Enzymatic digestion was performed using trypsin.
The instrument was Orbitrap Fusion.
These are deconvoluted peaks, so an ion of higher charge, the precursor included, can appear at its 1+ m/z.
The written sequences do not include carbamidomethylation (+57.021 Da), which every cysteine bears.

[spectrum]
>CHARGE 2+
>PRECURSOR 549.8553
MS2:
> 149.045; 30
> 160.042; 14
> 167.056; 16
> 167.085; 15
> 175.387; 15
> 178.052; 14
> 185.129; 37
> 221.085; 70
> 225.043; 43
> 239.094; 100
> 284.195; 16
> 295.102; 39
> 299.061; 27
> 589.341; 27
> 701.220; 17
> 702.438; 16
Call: LAVLLGPLFR 90%
Mods: none
Theoretical neutral mass: 1097.6961 Da
Precursor mass error: -0.0 ppm
Share of listed intensity explained: 19%
Bond coverage: 4 of 9
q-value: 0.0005
Ions assigned: b2 at 185.129, b3 at 284.195, y5 at 589.341, y6 at 702.438